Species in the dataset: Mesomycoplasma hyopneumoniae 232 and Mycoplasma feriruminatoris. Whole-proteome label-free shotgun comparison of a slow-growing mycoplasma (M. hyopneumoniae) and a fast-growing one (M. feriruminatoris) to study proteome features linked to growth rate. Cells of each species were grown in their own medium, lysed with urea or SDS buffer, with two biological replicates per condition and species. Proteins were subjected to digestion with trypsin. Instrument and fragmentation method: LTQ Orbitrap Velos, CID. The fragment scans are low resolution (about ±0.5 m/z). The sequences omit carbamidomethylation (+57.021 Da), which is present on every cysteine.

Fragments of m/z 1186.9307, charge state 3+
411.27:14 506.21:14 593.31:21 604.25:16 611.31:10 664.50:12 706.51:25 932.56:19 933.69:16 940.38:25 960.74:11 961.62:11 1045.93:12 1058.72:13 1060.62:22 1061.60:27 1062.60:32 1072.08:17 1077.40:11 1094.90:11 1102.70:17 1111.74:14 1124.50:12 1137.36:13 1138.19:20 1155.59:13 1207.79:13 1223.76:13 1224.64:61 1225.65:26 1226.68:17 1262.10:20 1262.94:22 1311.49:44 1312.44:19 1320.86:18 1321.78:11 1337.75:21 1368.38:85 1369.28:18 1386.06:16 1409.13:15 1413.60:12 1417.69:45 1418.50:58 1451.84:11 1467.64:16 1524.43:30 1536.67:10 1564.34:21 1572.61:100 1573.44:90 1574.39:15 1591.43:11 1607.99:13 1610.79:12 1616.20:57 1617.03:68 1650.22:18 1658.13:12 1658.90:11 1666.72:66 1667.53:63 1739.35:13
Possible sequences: {"ILTSPNVVIVFHQPN(deam)CGACILYENTIDEVNK": "65%", "ILTSPNVVIVFHQ(deam)PNCGACILYENTIDEVNK": "20%"}
Source protein: Thioredoxin (trxA, Q600Q8) | Protein's organism: Mesomycoplasma hyopneumoniae | Precursor neutral mass: 3557.770 Da
Labelled peaks under the best match: 604.25 [y5]; 932.56 [y8]; 1061.60 [y9]; 1224.64 [y10]; 1337.75 [y11]; 1610.79 [y13]; 1262.10 [y21++]; 1311.49 [y22++]; 1368.38 [y23++]; 1417.69 [y24++]; 1467.64 [y25++]; 1524.43 [y26++]; 1572.61 [y27++]; 1616.20 [y28++]; 1666.72 [y29++]; 1320.86 [b12]; 1650.22 [b29++]; 1102.70 [b20-H2O++]; 1591.43 [b28-H2O++]; 1225.65 [y10 iso1]; 1321.78 [b12 iso1]